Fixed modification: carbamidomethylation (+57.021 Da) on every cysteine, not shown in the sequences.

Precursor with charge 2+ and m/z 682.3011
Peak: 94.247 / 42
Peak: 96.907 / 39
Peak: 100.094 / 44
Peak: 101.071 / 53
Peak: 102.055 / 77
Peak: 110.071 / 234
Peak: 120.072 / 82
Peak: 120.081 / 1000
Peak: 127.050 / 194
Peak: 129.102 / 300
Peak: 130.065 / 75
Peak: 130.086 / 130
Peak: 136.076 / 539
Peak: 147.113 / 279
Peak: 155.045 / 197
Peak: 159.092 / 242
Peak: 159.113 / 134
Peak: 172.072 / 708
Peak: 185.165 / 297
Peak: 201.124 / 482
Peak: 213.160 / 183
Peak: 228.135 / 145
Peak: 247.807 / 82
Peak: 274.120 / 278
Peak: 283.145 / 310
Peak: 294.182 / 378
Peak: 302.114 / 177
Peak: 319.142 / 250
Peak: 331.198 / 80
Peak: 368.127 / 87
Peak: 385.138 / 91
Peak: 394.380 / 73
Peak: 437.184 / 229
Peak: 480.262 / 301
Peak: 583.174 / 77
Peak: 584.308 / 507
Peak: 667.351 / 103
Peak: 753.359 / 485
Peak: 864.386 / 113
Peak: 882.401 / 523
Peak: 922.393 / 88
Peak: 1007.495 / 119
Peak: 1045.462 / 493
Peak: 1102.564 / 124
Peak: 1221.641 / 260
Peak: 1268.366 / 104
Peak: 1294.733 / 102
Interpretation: GNFYEASDWFK
Estimated confidence: 0.99
Competing matches: none found
Calculated mass: 1362.5881 Da | Precursor error: -0.3 ppm | Matched intensity: 57% | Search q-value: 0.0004 | From protein: RNA polymerase-associated protein CTR9 homolog (CTR9, Q6PD62) | Position in protein: 545-555 | Observed mass: 1362.588 Da
Fragment assignments: 102.055 -> imm(E), 120.081 -> imm(F), 129.102 -> y1-H2O, 130.086 -> y1-NH3, 136.076 -> imm(Y), 147.113 -> y1, 155.045 -> b2-NH3, 159.092 -> imm(W), 172.072 -> b2, 294.182 -> y2, 302.114 -> b3-NH3, 319.142 -> b3, 480.262 -> y3, 753.359 -> y6, 864.386 -> y7-H2O, 882.401 -> y7, 1045.462 -> y8

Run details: The sample derives from Homo sapiens. Sample conditions: strain: HEK293T; material: cells; treatment: insulin; dose: 100 nM; time: 30 min; extract: anti-FLAG immunoprecipitation. Proteins were digested with trypsin. The instrument was Orbitrap Fusion Lumos. Processing: isotope clusters collapsed and converted to charge 1; other peaks left as measured.